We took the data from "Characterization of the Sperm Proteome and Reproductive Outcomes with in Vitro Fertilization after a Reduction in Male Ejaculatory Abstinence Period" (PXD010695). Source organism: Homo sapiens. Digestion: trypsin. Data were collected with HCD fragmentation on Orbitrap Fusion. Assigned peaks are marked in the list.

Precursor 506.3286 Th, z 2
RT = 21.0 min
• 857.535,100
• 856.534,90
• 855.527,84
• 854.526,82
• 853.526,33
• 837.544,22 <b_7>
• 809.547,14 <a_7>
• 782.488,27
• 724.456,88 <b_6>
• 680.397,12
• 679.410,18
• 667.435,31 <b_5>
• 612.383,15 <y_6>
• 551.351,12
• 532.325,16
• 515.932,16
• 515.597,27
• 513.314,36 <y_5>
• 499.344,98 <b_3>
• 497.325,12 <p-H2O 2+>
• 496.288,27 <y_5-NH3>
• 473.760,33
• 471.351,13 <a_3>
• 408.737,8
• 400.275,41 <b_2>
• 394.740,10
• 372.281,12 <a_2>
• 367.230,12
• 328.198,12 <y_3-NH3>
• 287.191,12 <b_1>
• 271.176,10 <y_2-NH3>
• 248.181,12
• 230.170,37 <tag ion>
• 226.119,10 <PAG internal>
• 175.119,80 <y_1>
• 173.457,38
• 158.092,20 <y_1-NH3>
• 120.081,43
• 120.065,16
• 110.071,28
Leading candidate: [+229.1629]-GLVPAGIR
Estimated confidence: almost certain, 99%
Theoretical neutral mass: 1010.6440 Da | Precursor error: -1.3 ppm | Cleavages seen: 6 of 7 | From protein: Mitochondrial dicarboxylate carrier (SLC25A10, Q9UBX3) | Position in protein: 255-262 | Protein's organism: Homo sapiens | Neutral mass: 1010.643 Da | Residues whose order the peaks leave open: P4-A5